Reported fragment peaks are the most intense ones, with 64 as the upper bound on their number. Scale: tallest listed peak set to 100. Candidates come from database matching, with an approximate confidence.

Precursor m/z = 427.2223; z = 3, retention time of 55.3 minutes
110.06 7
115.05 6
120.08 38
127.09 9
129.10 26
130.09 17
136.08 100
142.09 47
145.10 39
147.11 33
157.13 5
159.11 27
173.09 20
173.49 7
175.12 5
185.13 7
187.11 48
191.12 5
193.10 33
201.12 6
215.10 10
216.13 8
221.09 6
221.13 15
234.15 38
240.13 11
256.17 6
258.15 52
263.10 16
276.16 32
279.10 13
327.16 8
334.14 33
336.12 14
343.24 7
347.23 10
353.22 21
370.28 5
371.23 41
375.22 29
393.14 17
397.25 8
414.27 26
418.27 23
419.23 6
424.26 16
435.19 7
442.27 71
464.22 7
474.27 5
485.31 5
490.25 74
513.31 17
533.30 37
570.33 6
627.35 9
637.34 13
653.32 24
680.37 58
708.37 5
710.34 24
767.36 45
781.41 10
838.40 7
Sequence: K(cm)ALAAGGYDVEK
P(correct): 75%
Other contenders: something else, 25%
Measured neutral mass: 1278.645 Da
Ions assigned:
115.05  internal GG
129.10  y1-18
130.09  y1-17
136.08  imm Y
147.11  y1
157.13  internal AL-28
159.11  a1
185.13  internal AL
187.11  internal DV-28
193.10  internal GY-28
215.10  internal DV
221.09  internal GY
240.13  b2-18
256.17  internal ALA
258.15  b2
276.16  y2
279.10  internal YD
327.16  y5^2
336.12  internal GYD
343.24  a3
353.22  b3-18
371.23  b3
375.22  y3
393.14  internal GGYD
414.27  a4
424.26  b4-18
435.19  internal GYDV
442.27  b4
485.31  a5
490.25  y4
513.31  b5
570.33  b6
627.35  b7
653.32  y5
710.34  y6
767.36  y7
838.40  y8

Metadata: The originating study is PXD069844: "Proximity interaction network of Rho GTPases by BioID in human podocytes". Organism of origin: Homo sapiens. Sample details: material: immortalized podocytes, streptavidin pulldown; treatment: BioID bait Rac1; genotype: nucleotide-free mutant. enzyme=trypsin. Mass spectrometer: Orbitrap Fusion.